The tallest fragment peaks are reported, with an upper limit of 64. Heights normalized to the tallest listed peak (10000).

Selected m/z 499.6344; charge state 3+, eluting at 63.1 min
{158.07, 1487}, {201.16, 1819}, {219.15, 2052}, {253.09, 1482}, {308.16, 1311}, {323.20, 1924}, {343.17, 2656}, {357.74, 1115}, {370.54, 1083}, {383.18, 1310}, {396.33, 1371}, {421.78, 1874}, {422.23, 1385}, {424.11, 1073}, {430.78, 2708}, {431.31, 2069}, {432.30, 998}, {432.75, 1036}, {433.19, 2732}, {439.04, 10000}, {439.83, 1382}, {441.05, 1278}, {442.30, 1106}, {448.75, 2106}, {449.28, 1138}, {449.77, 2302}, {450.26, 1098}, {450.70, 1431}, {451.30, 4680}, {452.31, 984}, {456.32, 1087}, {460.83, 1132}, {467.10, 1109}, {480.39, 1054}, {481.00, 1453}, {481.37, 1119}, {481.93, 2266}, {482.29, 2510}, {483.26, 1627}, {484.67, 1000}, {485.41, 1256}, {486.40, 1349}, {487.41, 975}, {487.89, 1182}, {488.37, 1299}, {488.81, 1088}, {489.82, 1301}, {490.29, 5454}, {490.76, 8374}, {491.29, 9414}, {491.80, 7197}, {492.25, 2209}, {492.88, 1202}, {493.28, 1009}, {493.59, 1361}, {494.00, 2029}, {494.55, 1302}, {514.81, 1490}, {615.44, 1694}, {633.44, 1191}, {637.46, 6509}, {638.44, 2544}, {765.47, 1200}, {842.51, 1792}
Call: EAK[+304.2054]VQWK[+304.2054] (fairly high)
Modifications: an iTRAQ 8-plex tag on K3 and an iTRAQ 8-plex tag on K7; Molecular formula: C55[13C]14H113N17[15N]2O17; Intensity explained: 19%; Observed mass: 1495.881 Da; Residues the ladder does not order: E1-A2
Peak labels: 201.16 (b2), 430.78 (b5^2+), 432.75 (y4^2+), 451.30 (y1), 452.31 (y1 13C), 494.00 (precursor-18^3+), 615.44 (b3-18), 633.44 (b3), 637.46 (y2), 638.44 (y2 13C), 765.47 (y3)

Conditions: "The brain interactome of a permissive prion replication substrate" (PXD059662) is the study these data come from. The sample originates from Mus musculus. The study asks whether bank vole prion protein (BVPrP), a near-universal prion acceptor, has a different protein interaction network than mouse PrP in brain. Brains of knock-in mice expressing BVPrP, wild-type mice and PrP knockout controls were crosslinked in vivo by formaldehyde perfusion, PrP complexes were immunoprecipitated, and interactomes were compared by iTRAQ-labelled mass spectrometry. The sample: material: brain; treatment: in vivo formaldehyde crosslinking (transcardiac perfusion); extract: anti-PrP immunoprecipitation eluate (HuM-D18 Fab), tryptic peptides. The protease used was trypsin. The instrument was Orbitrap Fusion, and the fragmentation method was CID. Fragments were measured at unit resolution, so match them within 0.5 m/z.